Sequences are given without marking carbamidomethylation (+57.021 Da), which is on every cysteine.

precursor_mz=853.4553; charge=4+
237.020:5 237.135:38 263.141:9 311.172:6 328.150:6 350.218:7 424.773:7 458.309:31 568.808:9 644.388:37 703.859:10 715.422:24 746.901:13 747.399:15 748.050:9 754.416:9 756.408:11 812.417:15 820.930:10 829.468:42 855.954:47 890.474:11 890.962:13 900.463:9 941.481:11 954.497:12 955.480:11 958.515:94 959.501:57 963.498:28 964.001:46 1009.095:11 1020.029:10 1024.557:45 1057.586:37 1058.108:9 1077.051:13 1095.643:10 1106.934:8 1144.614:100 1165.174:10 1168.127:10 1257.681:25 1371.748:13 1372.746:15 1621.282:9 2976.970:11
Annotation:
ion	m/z
y4	458.31
y5	644.39
y6	715.42
y7	829.47
y8	958.52
y9	1057.59
y10	1144.61
y11	1257.68
y12	1371.75
y17++	959.50
b2	237.14
b3	350.22
b9	1024.56
b13++	746.90
b15++	855.95
b17++	963.50
b18++	1020.03
b19++	1077.05
y8-NH3	941.48
b16-H2O++	890.47
b16-NH3++	890.96
b17-H2O++	954.50
b21-H2O++	1168.13
b13++ isotope	747.40
b17++ isotope	964.00
y12 isotope	1372.75
Sequences that fit:
1. HVILGTQQFKPNEFASQINLSVENAWGILR selected as M+1	90%
Organism: Homo sapiens
Neutral mass: 3409.792 Da (M+1 peak)

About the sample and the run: Species: Homo sapiens. Sample conditions: run type: fraction series; strain: MHCC97H; material: cells; health: hepatocellular carcinoma; method: Q Exactive, data-dependent LC-MS/MS; fraction: fraction 19. The peptide ions were fragmented by HCD.